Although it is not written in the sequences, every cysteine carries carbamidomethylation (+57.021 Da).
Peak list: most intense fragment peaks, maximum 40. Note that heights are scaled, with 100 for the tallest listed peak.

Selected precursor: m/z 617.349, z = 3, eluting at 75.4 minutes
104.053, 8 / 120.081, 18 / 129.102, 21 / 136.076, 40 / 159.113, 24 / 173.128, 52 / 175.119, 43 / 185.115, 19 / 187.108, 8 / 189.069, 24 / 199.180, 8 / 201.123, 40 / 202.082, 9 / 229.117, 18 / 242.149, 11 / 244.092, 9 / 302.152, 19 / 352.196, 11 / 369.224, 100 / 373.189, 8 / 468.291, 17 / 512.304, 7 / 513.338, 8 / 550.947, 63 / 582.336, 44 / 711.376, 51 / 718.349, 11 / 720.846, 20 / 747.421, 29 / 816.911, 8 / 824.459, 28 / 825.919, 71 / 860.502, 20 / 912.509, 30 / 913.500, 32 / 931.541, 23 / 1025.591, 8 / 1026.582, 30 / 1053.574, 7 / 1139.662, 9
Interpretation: KSVVVN[Deamidated]GIDLLENVPPR
Confidence: 90%
Molecular formula: C82H140N22O26 | Bond coverage: 8 of 16 | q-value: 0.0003 | Source protein: Coronin-2B (Coro2b, Q8BH44) | Position in protein: 417-433 | Species: Mus musculus | Measured neutral mass: 1849.025 Da
Peak assignments: y3+ = 369.224 | y6+ = 711.376 | y5+ = 582.336 | y1+ = 175.119 | b9+ = 913.500 | b10+ = 1026.582 | y7+ = 824.459 | y3++ = 185.115 | y4+ = 468.291 | y3-NH3+ = 352.196 | b11+ = 1139.662 | b5+ = 513.338

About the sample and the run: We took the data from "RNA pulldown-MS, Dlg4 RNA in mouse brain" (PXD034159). Organism: Mus musculus. The sample: material: brain lysate; extract: RNA pulldown eluate (biotin elution). The proteins were cleaved with trypsin. The mass spectrometer used for acquisition was Q Exactive HF.